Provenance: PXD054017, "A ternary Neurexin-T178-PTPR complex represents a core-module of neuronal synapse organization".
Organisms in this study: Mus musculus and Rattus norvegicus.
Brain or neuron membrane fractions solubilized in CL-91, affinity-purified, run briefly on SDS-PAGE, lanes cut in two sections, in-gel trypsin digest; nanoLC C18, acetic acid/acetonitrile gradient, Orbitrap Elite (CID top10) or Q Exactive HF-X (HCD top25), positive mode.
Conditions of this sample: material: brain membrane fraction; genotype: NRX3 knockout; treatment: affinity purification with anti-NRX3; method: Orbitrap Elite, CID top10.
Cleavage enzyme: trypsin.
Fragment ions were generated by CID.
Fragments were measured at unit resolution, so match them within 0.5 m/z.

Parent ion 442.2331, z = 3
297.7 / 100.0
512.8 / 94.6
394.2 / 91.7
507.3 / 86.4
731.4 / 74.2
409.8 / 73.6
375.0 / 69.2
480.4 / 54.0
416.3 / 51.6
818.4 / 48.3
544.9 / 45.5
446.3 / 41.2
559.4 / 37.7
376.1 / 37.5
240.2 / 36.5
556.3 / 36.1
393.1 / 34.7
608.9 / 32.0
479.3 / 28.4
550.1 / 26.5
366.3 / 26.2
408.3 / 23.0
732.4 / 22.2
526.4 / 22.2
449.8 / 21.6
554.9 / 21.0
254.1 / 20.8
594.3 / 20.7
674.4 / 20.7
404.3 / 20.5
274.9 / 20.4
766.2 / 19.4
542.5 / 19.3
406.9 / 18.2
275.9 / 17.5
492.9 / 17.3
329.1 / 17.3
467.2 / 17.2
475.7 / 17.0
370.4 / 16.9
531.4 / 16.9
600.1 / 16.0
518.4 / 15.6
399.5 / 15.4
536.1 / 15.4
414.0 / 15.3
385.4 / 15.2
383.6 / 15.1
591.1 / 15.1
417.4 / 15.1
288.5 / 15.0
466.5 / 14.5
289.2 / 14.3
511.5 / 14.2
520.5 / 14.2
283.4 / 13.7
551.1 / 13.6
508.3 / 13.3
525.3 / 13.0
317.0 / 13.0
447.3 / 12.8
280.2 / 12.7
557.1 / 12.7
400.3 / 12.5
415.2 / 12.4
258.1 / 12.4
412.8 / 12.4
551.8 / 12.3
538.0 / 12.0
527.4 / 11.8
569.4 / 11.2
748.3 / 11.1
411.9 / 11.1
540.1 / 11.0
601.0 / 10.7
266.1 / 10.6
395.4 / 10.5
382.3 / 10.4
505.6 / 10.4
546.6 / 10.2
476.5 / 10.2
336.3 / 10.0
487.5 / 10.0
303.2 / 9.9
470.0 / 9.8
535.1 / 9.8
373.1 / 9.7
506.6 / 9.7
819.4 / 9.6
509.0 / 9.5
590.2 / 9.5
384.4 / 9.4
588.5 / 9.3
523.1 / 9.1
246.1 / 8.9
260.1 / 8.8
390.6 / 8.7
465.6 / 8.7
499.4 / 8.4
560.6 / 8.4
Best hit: HQQLSGDLAVEK
Posterior probability: 99%
Runners-up: none close
Formula: C56H93N17O20; Monoisotopic mass: 1323.6783 Da; Precursor error: -0.6 ppm; Taxon: Mus musculus; Residues the ladder does not order: H1-Q2, A9-V10, E11-K12
Peak assignments:
- 446.3: y4
- 559.4: y5
- 674.4: y6
- 731.4: y7
- 818.4: y8
- 409.8: y8^2
- 266.1: b2
- 394.2: b3
- 507.3: b4
- 297.7: b5^2
- 525.3: b10^2
- 366.3: y7^2 or a3
- 594.3: b5 or y11^2
- 395.4: b3 13C
- 447.3: y4 13C
- 508.3: b4 13C
- 560.6: y5 13C
- 732.4: y7 13C
- 819.4: y8 13C